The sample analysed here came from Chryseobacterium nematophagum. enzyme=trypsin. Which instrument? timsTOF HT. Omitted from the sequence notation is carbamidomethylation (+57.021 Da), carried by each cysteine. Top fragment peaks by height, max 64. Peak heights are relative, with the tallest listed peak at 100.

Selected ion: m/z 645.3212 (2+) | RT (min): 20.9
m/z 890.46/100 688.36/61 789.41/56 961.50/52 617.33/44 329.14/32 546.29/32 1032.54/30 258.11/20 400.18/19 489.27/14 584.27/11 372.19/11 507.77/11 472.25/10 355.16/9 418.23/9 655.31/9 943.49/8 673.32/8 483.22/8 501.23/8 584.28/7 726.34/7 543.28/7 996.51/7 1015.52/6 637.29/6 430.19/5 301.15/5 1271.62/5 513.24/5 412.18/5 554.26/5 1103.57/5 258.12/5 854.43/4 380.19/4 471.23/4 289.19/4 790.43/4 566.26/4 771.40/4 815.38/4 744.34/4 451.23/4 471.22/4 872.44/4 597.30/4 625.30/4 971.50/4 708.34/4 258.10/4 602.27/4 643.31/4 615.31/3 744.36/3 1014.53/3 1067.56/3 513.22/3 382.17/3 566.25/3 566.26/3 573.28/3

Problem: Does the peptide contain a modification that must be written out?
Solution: None.

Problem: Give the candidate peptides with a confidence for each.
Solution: DAAAATTAAGAEAAK
Chance of being right: 99%

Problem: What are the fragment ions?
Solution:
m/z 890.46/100 [y10] 688.36/61 [y8] 789.41/56 [y9] 961.50/52 [y11] 617.33/44 [y7] 329.14/32 [b4] 546.29/32 [y6] 1032.54/30 [y12] 258.11/20 [b3] 400.18/19 [b5] 489.27/14 [y5] 584.27/11 [b7-H2O] 372.19/11 [a5] 507.77/11 [y12-H2O 2+] 472.25/10 [y5-NH3] 355.16/9 [?] 418.23/9 [y4] 655.31/9 [b8-H2O] 943.49/8 [y11-H2O] 673.32/8 [b8] 483.22/8 [b6-H2O] 501.23/8 [b6] 584.28/7 [?] 726.34/7 [b9-H2O] 543.28/7 [y13-H2O 2+] 996.51/7 [?] 1015.52/6 [y12-NH3] 637.29/6 [?] 430.19/5 [?] 301.15/5 [a4] 1271.62/5 [?] 513.24/5 [?] 412.18/5 [?] 554.26/5 [?] 1103.57/5 [y13] 258.12/5 [?] 854.43/4 [?] 380.19/4 [?] 471.23/4 [?] 289.19/4 [y3] 790.43/4 [?] 566.26/4 [?] 771.40/4 [y9-H2O] 815.38/4 [?] 744.34/4 [?] 451.23/4 [?] 471.22/4 [?] 872.44/4 [y10-H2O] 597.30/4 [?] 625.30/4 [?] 971.50/4 [?] 708.34/4 [?] 258.10/4 [?] 602.27/4 [b7] 643.31/4 [?] 615.31/3 [?] 744.36/3 [b9] 1014.53/3 [y12-H2O] 1067.56/3 [?] 513.22/3 [?] 382.17/3 [b5-H2O] 566.25/3 [?] 566.26/3 [?] 573.28/3 [?]

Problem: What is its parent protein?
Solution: Entericidin EcnAB (D1631_01545, A0A3M7TBW9), residues 65 to 79.

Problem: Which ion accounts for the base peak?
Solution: The peak at m/z 890.46 comes from y10, that is, the last 10 residues (TTAAGAEAAK), charge 1+.

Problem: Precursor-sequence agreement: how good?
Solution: By calculation the m/z is 645.3202, which means an error of +1.5 ppm.

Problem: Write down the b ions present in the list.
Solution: b3, b4, b5, b6, b7, b8 and b9.